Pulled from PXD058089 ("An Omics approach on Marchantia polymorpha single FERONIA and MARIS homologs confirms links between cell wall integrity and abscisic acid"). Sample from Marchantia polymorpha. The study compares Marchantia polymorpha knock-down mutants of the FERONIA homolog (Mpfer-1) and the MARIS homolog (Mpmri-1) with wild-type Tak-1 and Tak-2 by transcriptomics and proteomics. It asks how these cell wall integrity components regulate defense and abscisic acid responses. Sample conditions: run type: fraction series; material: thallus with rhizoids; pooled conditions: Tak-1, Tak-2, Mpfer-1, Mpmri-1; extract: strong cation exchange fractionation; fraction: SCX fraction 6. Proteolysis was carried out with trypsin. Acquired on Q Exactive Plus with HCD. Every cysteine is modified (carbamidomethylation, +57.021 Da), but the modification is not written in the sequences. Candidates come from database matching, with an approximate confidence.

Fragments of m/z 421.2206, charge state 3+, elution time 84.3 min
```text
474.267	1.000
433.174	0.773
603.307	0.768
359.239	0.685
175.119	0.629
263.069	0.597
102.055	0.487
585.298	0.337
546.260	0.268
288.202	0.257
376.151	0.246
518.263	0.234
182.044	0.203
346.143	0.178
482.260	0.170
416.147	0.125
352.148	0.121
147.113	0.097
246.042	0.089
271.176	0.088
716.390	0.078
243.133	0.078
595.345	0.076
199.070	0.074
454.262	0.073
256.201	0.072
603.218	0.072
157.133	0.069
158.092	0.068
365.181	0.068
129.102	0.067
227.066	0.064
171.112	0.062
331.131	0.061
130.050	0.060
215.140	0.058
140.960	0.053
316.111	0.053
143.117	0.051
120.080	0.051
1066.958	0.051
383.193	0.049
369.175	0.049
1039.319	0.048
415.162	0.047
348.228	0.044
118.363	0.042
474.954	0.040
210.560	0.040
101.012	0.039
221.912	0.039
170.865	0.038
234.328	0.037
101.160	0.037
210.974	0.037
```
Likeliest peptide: DM[+15.9949]IGILEDAIR
ID confidence: 99%
Mods: oxidation on M2; Monoisotopic mass: 1260.6384 Da; Precursor mass error: +1.3 ppm; Matched intensity: 78%; Backbone bonds with an ion: 9 of 10; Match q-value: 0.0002; From protein: RuBisCO large subunit-binding protein subunit beta, chloroplastic (AXG93_3040s1370, A0A176VZV5); Protein's organism: Marchantia polymorpha; Measured neutral mass: 1260.640 Da; Order taken from the database: D1-M2
Marked peaks: 175.119 y1 | 288.202 y2 | 359.239 y3 | 474.267 y4 | 603.307 y5 | 716.390 y6 | 263.069 b2 | 376.151 b3 | 433.174 b4 | 546.260 b5 | 158.092 y1-NH3 | 271.176 y2-NH3 | 585.298 y5-H2O | 199.070 b2-CH4SO | 369.175 b4-CH4SO | 415.162 b4-H2O | 482.260 b5-CH4SO | 595.345 b6-CH4SO | 518.263 a5 | 143.117 int. IG-CO | 171.112 int. IG | 215.140 int. LE-CO | 243.133 int. LE | 316.111 int. EDA | 102.055 Imm-E